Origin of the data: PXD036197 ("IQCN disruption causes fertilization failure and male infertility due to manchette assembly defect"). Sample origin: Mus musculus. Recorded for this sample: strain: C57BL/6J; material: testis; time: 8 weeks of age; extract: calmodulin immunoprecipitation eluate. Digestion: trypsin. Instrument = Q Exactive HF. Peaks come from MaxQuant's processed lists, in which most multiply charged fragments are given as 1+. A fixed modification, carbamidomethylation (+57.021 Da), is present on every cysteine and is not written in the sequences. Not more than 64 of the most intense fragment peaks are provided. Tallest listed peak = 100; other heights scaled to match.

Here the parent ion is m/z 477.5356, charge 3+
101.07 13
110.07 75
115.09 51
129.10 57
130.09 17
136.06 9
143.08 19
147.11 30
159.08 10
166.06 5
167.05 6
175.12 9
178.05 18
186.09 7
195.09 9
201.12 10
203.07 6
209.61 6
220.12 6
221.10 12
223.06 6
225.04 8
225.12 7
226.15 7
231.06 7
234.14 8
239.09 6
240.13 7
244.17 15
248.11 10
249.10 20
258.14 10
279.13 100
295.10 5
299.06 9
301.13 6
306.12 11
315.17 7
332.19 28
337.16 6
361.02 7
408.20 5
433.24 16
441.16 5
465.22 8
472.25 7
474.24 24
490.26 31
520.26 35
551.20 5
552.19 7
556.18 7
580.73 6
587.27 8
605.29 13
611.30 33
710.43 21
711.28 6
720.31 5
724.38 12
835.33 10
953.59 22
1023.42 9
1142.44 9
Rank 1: AAQHGMDDDGTGQK (0.99)
Mods: none; Mass error: -3.0 ppm; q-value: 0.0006; Protein: Gelsolin (Gsn, P13020); Location: 432-445; Organism: Mus musculus; Observed mass: 1429.585 Da; Peptide ends: one end was not made by the enzyme; Order not shown by the fragments: G12-Q13
Interpreted peaks: imm(Q) = 101.07, imm(H) = 110.07, a2 = 115.09, y1-H2O = 129.10, y1-NH3 = 130.09, b2 = 143.08, y1 = 147.11, y2-NH3 = 258.14, y3-NH3 = 315.17, y3 = 332.19, int AQH = 337.16, b4 = 408.20, y4 = 433.24, int HGMD = 441.16, b5 = 465.22, y5-H2O = 472.25, y5 = 490.26, y11(2+) = 580.73, y6-H2O = 587.27, y6 = 605.29, b7 = 711.28, y7 = 720.31, y8 = 835.33, y11-H2O = 1142.44